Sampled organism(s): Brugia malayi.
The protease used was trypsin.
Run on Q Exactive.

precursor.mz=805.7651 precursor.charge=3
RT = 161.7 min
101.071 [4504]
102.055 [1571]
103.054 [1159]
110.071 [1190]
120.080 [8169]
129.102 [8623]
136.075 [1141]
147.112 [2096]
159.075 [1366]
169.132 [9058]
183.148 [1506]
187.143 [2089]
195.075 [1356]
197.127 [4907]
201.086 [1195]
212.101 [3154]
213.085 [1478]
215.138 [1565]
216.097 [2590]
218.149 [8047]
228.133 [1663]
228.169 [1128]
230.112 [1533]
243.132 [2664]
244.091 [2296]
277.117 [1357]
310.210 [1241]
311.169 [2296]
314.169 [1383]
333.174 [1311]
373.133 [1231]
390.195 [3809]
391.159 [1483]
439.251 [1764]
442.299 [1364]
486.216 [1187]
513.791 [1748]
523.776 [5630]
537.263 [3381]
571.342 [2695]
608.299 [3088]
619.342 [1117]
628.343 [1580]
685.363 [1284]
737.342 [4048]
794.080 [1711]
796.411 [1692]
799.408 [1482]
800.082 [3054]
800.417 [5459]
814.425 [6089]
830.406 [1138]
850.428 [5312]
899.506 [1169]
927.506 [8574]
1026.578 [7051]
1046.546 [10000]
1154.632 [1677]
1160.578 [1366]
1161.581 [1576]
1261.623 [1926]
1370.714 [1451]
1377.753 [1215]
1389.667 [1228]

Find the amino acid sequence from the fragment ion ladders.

The precursor ion (m/z 805.7651, charge 3+) has a neutral mass of 2414.273 Da.

Here is the y series, read from the C-terminus and starting from water plus a proton (19.018):
y1 147.112: +128.094 = K
y2 218.149: +71.037 = A
y3 333.174: +115.025 = a mass that would fit D
y4 390.195: +57.021 = G
y5 537.263: +147.068 = F
y6 608.299: +71.036 = A
y7 737.342: +129.043 = E
y8 850.428: +113.086 = L/I
y10 1046.546: +196.118 = tentatively P + V, order unknown
y11 1160.578: +114.032 = N
y12 1261.623: +101.045 = T
Remainder from the last y ion to MH+: 1153.66 = an unresolved gap

For the b series, read from the N-terminus and start from a proton (1.007):
b2 228.169: +227.162 = tentatively K + V, order unknown
b4 442.299: +214.130 = tentatively L/I + T, order unknown
b5 571.342: +129.043 = E
b7 814.425: +243.083 = tentatively D + Q, or E + N, or G + W, order unknown
b8 927.506: +113.081 = L/I
b9 1026.578: +99.072 = V
b10 1154.632: +128.054 = Q

These singly charged ions give only part of the sequence: {227.162}{214.130}E{243.083}LVQTN{196.118}LEAFG{115.025}AK. Any L could be I.

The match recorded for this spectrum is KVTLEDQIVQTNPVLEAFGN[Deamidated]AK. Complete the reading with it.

227.162 Da is KV, whose residues add up to 227.163.
214.130 Da is TL, whose residues add up to 214.132.
243.083 Da is DQ, whose residues add up to 243.086.
196.118 Da is PV, whose residues add up to 196.121.
115.025 Da is N[Deamidated], whose residues add up to 115.027.
The peptide's calculated mass is 2414.269 Da.

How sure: 99%
Identified fragments:
1046.546 → y10+
169.132 → internal PV-CO
129.102 → y1-H2O+
927.506 → b8+
120.080 → F immonium
218.149 → y2+
1026.578 → b9+
814.425 → b7+
523.776 → y10++
800.417 → precursor-NH3+++ 13C
850.428 → y8+
197.127 → internal PV
101.071 → Q immonium
737.342 → y7+
390.195 → y4+
537.263 → y5+
212.101 → internal NP
608.299 → y6+
800.082 → precursor-NH3+++
571.342 → b5+
243.132 → internal LE
216.097 → internal TN
244.091 → internal DQ
311.169 → internal NPV
147.112 → y1+
187.143 → internal TL-CO
1261.623 → y12+
439.251 → internal PVLE
513.791 → b9++
796.411 → b7-H2O+
1154.632 → b10+
228.133 → internal VQ
628.343 → b11++
1161.581 → y11+ 13C
102.055 → E immonium
215.138 → internal TL
230.112 → internal QT
391.159 → internal AFGN[Deamidated]
314.169 → internal LEA
1160.578 → y11+
442.299 → b4+
333.174 → y3+
685.363 → b12++
310.210 → internal PVL
373.133 → internal EDQ
201.086 → internal EA
486.216 → internal LEDQ
228.169 → b2+
619.342 → b11-H2O++